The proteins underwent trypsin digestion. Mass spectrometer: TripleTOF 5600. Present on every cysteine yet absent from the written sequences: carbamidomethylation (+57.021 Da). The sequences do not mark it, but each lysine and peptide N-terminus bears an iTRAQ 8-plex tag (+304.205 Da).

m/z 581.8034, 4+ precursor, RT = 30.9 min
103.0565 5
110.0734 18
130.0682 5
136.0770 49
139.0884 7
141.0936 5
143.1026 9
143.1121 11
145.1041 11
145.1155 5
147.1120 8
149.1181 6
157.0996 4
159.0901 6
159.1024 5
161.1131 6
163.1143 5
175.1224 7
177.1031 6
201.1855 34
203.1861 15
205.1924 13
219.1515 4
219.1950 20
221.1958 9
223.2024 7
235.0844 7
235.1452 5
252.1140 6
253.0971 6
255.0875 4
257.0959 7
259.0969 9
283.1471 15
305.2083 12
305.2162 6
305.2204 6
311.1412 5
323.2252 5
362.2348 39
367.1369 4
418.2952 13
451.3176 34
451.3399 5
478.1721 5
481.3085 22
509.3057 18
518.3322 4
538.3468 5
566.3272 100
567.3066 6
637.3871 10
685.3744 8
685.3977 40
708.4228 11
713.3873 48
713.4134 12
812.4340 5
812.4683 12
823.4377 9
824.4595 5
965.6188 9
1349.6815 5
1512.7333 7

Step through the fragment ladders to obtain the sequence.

Given a precursor m/z of 581.8034 and a charge of 4+, the neutral mass equals 2323.184 Da.

Here is the y series, read from the C-terminus and starting from water plus a proton (19.018):
y1 451.3176: +432.2998 = K(+304.21)
y ion 637.3871: +186.0695 = possibly W, or A + D, or E + G (order not shown)
y ion 708.4228: +71.0357 = A
y ion 823.4377: +115.0149 = D
y ion 1349.6815: +526.2438 = a gap (residues unknown)
y ion 1512.7333: +163.0518 = Y
Difference between MH+ and the last y ion: 811.46 = a gap (residues unknown)

The b ladder begins at 1.007 (a proton) and is read from the N-terminus:
b1 362.2348: +361.2275 = G with the terminal +304.21
b2 509.3057: +147.0709 = F
b3 566.3272: +57.0215 = G
b4 713.3873: +147.0601 = F
b5 812.4683: +99.0810 = V

Partial sequence: GFGFVY<526.2438>DA<186.0695>K.

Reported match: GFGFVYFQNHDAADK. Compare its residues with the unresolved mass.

526.2438 = FQNH (calculated 526.229)
186.0695 = AD (calculated 186.064)
Total: 2323.185 Da calculated, 2323.184 Da from the precursor.

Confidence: secure
What each peak is: 110.0734 [H immonium]; 136.0770 [Y immonium]; 283.1471 [internal YF-CO]; 305.2162 [intact tag]; 311.1412 [internal YF]; 362.2348 [b1]; 367.1369 [internal NHD]; 451.3176 [y1]; 481.3085 [a2]; 509.3057 [b2]; 566.3272 [b3]; 637.3871 [y3]; 685.3977 [a4]; 708.4228 [y4]; 713.3873 [b4]; 812.4683 [b5]; 823.4377 [y5]; 1349.6815 [y9]; 1512.7333 [y10]